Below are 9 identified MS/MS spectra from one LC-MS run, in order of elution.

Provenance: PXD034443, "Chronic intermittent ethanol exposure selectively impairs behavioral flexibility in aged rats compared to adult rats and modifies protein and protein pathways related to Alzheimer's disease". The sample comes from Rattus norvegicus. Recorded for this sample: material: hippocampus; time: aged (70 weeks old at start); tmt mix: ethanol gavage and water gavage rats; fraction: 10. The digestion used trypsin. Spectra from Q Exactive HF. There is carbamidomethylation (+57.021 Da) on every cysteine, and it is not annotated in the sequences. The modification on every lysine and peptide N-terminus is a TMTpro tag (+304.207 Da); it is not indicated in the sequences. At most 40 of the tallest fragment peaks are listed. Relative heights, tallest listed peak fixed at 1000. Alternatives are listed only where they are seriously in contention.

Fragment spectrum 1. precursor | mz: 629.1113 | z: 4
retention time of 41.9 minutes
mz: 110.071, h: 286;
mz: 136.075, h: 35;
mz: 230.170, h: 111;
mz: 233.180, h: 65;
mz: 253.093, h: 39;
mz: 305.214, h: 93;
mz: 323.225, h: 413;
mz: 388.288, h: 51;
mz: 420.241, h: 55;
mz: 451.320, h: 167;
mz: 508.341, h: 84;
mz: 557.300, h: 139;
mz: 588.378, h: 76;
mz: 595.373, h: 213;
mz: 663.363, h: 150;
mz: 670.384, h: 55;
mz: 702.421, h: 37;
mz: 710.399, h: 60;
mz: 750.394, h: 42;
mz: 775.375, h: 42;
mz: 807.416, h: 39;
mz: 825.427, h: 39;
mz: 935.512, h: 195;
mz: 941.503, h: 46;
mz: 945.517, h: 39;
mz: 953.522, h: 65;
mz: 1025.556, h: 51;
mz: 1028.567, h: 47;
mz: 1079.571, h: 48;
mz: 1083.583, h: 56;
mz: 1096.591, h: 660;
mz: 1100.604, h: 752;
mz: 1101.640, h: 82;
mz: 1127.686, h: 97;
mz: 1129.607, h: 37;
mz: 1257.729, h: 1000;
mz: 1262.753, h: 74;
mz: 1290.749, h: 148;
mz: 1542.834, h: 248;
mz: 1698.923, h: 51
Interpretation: GNRPAILTYHDVGLNHK [good, 90%]
Molecular formula: C100[13C]14H183N29[15N]4O30
Intensity explained: 22%
Protein: Protein NDRG4 (Ndrg4, Q9Z2L9)
Neutral mass: 2512.416 Da
Annotated peaks: y1 = 451.320 | y2 = 588.378 | y3 = 702.421 | b8 = 1127.686 | b9 = 1290.749 | b11 = 1542.834 | b13 = 1698.923 | a9 = 1262.753 | H immonium = 110.071 | Y immonium = 136.075 | tag ion = 305.214

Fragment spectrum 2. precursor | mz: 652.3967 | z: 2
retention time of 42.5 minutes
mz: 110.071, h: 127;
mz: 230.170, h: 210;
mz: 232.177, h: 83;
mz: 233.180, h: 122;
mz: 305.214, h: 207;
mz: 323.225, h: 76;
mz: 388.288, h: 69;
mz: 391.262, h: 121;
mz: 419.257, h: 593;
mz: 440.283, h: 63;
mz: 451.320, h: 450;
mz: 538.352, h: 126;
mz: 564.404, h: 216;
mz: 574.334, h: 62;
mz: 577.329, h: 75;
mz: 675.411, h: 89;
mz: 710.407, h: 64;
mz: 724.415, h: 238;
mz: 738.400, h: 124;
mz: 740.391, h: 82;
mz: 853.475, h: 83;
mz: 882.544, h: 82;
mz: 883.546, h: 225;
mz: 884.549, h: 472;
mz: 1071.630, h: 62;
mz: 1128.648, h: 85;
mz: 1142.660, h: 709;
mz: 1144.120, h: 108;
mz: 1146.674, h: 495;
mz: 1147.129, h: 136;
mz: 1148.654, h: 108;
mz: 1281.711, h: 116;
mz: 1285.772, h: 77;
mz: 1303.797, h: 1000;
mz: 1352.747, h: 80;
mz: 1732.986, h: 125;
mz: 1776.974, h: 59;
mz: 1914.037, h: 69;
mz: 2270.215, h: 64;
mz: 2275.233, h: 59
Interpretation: GGAYSLK [good, 85%]
Molecular formula: C47[13C]14H100N10[15N]4O16
Intensity explained: 24%
Protein: Angiopoietin-like 6 (Angptl6, B2RYM1)
Neutral mass: 1302.779 Da
Annotated peaks: y1 = 451.320 | y2 = 564.404 | b2 = 419.257 | b5 = 740.391 | b6 = 853.475 | a2 = 391.262 | tag ion = 305.214

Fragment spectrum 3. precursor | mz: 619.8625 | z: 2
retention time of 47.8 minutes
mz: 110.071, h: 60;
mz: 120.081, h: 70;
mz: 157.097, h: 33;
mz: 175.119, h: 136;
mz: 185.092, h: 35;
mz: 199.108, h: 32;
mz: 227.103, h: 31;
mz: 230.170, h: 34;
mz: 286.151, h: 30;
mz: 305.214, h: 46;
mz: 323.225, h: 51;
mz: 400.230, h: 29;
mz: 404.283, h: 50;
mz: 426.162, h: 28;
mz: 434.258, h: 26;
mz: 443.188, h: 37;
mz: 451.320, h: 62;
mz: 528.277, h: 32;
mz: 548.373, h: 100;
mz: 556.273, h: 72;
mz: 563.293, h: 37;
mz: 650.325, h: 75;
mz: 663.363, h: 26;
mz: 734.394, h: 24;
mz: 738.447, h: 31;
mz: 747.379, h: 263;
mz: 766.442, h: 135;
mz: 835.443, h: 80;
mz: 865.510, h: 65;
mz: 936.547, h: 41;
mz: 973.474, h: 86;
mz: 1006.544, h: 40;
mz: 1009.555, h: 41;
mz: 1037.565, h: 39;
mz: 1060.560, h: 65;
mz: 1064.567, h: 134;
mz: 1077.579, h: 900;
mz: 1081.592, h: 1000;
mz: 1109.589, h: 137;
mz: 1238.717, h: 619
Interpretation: VTNFVAQR [good, 90%]
Molecular formula: C49[13C]7H92N14[15N]2O15
Intensity explained: 27%
Protein: TGF-beta activated kinase 1/MAP3K7 binding protein 1 (Tab1, A0A0U1RRU5)
Neutral mass: 1237.710 Da
Annotated peaks: y1 = 175.119 | y6 = 734.394 | y7 = 835.443 | b1 = 404.283 | b4 = 766.442 | b5 = 865.510 | b6 = 936.547 | y2-NH3 = 286.151 | a4 = 738.447 | p = 1238.717 | F immonium = 120.081 | tag ion = 305.214

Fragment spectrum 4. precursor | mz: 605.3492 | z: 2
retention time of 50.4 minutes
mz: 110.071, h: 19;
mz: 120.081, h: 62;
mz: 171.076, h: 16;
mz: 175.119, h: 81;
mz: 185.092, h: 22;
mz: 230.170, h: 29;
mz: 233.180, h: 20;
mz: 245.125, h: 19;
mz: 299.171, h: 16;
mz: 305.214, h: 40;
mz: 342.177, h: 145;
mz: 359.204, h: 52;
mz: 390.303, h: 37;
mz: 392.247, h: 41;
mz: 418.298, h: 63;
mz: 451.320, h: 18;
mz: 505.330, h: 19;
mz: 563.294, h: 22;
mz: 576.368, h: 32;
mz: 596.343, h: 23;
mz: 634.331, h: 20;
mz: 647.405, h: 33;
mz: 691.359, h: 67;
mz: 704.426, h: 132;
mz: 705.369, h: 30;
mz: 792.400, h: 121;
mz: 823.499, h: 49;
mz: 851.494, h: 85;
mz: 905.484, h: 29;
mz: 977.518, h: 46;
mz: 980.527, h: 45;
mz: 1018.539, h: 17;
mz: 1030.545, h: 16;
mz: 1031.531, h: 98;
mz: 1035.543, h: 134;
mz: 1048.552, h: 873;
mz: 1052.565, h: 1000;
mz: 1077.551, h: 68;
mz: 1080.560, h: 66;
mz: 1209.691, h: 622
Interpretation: ISAAGFPSR [firm, 99%]
Molecular formula: C48[13C]7H89N13[15N]2O15
Intensity explained: 39%
Protein: Unconventional myosin-Va (Myo5a, Q9QYF3)
Neutral mass: 1208.684 Da
Annotated peaks: y1 = 175.119 | y3 = 359.204 | y5 = 563.294 | y6 = 634.331 | y7 = 705.369 | y8 = 792.400 | b1 = 418.298 | b2 = 505.330 | b3 = 576.368 | b4 = 647.405 | b5 = 704.426 | b6 = 851.494 | y2-NH3 = 245.125 | y3-NH3 = 342.177 | a1 = 390.303 | a6 = 823.499 | p-H2O++ = 596.343 | p = 1209.691 | F immonium = 120.081 | tag ion = 305.214

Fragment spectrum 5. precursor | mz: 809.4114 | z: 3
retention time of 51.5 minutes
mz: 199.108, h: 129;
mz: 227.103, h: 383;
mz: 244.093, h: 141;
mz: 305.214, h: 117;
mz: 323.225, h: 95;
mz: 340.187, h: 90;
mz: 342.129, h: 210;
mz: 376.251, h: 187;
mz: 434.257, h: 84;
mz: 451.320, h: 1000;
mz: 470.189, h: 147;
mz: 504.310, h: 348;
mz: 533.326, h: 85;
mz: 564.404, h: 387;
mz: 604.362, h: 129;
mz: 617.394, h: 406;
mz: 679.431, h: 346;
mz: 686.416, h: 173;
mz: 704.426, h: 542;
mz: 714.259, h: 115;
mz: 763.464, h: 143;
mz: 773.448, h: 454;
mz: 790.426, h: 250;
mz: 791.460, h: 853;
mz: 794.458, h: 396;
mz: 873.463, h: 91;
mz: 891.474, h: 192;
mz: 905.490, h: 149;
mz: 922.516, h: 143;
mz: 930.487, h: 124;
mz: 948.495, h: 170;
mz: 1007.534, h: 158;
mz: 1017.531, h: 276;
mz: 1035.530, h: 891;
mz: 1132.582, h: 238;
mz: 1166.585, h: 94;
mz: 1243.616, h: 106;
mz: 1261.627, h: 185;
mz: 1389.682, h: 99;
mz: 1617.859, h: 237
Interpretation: AQLSSPEDQEDQDDIK [firm, 99%]
Molecular formula: C89[13C]14H166N22[15N]4O40
Intensity explained: 71%
Protein: Telomerase-binding protein EST1A (Smg6, A6HGP2)
Neutral mass: 2425.212 Da
Annotated peaks: y1 = 451.320 | y2 = 564.404 | y3 = 679.431 | y4 = 794.458 | y5 = 922.516 | y7 = 1166.585 | b1 = 376.251 | b2 = 504.310 | b3 = 617.394 | b4 = 704.426 | b5 = 791.460 | b8 = 1132.582 | b10 = 1389.682 | y5-NH3 = 905.490 | b4-H2O = 686.416 | b5-H2O = 773.448 | b9-NH3 = 1243.616 | a5 = 763.464 | internal PE-CO = 199.108 | internal PE = 227.103 | internal DQ = 244.093 | internal PED = 342.129 | internal PEDQ = 470.189 | internal PEDQED = 714.259 | tag ion = 305.214

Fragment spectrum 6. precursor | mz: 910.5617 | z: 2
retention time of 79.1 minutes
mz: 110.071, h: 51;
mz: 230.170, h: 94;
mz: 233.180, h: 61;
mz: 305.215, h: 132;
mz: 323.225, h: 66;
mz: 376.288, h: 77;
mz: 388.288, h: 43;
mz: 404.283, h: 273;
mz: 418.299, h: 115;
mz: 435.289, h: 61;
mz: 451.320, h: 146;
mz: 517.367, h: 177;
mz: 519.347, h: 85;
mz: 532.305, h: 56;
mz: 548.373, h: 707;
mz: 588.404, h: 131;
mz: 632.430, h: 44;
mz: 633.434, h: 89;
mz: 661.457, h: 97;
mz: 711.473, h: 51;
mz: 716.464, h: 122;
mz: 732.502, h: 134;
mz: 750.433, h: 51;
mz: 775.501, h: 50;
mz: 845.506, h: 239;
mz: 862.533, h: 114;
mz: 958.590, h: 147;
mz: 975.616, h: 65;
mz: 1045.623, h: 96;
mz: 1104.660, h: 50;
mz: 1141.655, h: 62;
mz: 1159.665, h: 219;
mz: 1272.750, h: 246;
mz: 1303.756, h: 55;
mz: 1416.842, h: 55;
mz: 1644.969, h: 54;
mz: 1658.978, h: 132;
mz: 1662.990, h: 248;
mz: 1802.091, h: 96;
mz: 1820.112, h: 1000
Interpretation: VIAQELSNLPK [firm, 99%]
Molecular formula: C70[13C]14H144N16[15N]4O23
Intensity explained: 74%
Protein: Receptor-type tyrosine-protein phosphatase N2 (Ptprn2, Q63475)
Neutral mass: 1819.109 Da
Annotated peaks: y1 = 451.320 | y2 = 548.373 | y3 = 661.457 | y4 = 775.501 | y5 = 862.533 | y6 = 975.616 | y7 = 1104.660 | y9 = 1303.756 | y10 = 1416.842 | b1 = 404.283 | b2 = 517.367 | b3 = 588.404 | b4 = 716.464 | b5 = 845.506 | b6 = 958.590 | b7 = 1045.623 | b8 = 1159.665 | b9 = 1272.750 | b8-H2O = 1141.655 | a1 = 376.288 | p = 1820.112 | tag ion = 305.215

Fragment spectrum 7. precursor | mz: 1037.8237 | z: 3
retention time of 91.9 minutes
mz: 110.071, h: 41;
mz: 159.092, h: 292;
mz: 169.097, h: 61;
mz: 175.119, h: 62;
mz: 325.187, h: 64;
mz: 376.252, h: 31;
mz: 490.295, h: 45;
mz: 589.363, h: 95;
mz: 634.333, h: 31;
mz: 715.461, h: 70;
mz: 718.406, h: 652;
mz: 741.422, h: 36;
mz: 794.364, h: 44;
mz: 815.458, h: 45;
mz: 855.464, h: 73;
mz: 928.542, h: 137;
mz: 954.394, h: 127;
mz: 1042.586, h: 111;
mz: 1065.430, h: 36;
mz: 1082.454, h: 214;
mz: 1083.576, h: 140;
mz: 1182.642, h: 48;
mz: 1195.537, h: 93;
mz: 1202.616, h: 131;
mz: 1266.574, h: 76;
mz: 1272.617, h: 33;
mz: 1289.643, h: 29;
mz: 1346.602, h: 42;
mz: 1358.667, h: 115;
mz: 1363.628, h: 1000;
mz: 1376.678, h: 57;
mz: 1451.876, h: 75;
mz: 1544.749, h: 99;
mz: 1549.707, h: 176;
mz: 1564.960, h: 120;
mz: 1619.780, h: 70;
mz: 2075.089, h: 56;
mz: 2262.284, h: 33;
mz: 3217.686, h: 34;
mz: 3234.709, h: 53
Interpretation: ANVEPLNCSSWWPAIQCCSCLVR [firm, 99%]
Molecular formula: C127[13C]7H208N36[15N]2O39S4
Intensity explained: 82%
Protein: Septin (Septin8, A0A0G2K7G7)
Neutral mass: 3110.449 Da
Annotated peaks: y1 = 175.119 | y5 = 634.333 | y6 = 794.364 | y7 = 954.394 | y8 = 1082.454 | y9 = 1195.537 | y10 = 1266.574 | y11 = 1363.628 | y12 = 1549.707 | b1 = 376.252 | b2 = 490.295 | b3 = 589.363 | b4 = 718.406 | b5 = 815.458 | b6 = 928.542 | b7 = 1042.586 | b8 = 1202.616 | b9 = 1289.643 | b10 = 1376.678 | y8-NH3 = 1065.430 | y11-NH3 = 1346.602 | b9-NH3 = 1272.617 | b10-H2O = 1358.667 | b11-H2O = 1544.749 | internal PA = 169.097 | internal PLN = 325.187 | W immonium = 159.092

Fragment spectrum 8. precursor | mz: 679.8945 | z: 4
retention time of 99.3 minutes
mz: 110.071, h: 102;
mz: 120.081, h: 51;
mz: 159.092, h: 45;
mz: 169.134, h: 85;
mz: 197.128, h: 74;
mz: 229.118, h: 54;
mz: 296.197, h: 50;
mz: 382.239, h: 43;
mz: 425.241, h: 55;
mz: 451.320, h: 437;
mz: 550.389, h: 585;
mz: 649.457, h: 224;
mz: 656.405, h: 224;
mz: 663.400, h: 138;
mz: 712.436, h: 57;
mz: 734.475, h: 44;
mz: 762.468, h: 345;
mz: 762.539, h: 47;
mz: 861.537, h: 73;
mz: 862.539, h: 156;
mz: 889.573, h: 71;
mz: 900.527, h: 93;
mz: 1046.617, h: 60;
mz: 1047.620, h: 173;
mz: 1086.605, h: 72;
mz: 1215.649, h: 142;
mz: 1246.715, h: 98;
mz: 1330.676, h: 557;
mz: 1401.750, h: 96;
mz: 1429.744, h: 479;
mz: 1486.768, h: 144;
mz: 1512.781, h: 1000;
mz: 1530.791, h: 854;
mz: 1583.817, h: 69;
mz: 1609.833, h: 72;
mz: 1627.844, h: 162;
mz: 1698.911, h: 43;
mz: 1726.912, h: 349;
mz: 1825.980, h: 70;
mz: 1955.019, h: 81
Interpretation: TLHPFWEDVTPVVELVVK [firm, 99%]
Molecular formula: C117[13C]14H204N24[15N]4O33
Intensity explained: 81%
Protein: Protocadherin 17 (Predicted) (Pcdh17, A6HU20)
Neutral mass: 2715.549 Da
Annotated peaks: y1 = 451.320 | y2 = 550.389 | y3 = 649.457 | y4 = 762.539 | b3 = 656.405 | b5 = 900.527 | b6 = 1086.605 | b7 = 1215.649 | b8 = 1330.676 | b9 = 1429.744 | b10 = 1530.791 | b11 = 1627.844 | b12 = 1726.912 | b13 = 1825.980 | b14 = 1955.019 | b10-H2O = 1512.781 | b11-H2O = 1609.833 | a9 = 1401.750 | a12 = 1698.911 | internal PV-CO = 169.134 | internal PV = 197.128 | internal VE = 229.118 | internal PVV = 296.197 | internal PVVE = 425.241 | H immonium = 110.071 | F immonium = 120.081 | W immonium = 159.092

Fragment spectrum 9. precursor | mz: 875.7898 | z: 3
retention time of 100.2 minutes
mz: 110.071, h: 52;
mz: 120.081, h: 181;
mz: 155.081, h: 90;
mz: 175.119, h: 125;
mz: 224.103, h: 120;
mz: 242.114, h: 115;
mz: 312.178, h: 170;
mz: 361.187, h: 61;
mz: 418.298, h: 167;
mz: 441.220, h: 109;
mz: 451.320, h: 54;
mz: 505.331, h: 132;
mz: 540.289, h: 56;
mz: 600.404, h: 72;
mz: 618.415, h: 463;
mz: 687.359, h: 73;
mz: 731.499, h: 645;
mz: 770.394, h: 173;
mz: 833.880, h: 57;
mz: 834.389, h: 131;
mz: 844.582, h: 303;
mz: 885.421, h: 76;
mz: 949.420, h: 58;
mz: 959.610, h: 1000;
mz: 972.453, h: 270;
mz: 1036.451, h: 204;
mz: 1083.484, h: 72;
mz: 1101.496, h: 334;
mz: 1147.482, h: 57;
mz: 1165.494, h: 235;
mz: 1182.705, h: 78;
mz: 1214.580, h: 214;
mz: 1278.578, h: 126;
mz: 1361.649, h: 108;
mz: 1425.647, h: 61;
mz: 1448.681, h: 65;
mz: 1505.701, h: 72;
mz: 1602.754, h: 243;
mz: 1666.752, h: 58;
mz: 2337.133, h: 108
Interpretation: ISLLLDPGSFLESDM[Oxidation]FVEHR [firm, 99%]
Molecular formula: C112[13C]7H186N26[15N]2O36S
Intensity explained: 96%
Protein: Propionyl-CoA carboxylase beta chain, mitochondrial (Pccb, P07633)
Neutral mass: 2624.348 Da
Annotated peaks: y1 = 175.119 | y2 = 312.178 | y3 = 441.220 | y4 = 540.289 | y5 = 687.359 | y6 = 834.389 | y7 = 949.420 | y8 = 1036.451 | y9 = 1165.494 | y10 = 1278.578 | y11 = 1425.647 | y14 = 1666.752 | y14++ = 833.880 | b1 = 418.298 | b2 = 505.331 | b3 = 618.415 | b4 = 731.499 | b5 = 844.582 | b6 = 959.610 | y6-CH4SO = 770.394 | y7-CH4SO = 885.421 | y8-CH4SO = 972.453 | y9-CH4SO = 1101.496 | y9-H2O = 1147.482 | y10-CH4SO = 1214.580 | y11-CH4SO = 1361.649 | y12-CH4SO = 1448.681 | y13-CH4SO = 1505.701 | y14-CH4SO = 1602.754 | b3-H2O = 600.404 | b9-H2O = 1182.705 | internal PG = 155.081 | internal PGS-H2O = 224.103 | internal PGS = 242.114 | H immonium = 110.071 | F immonium = 120.081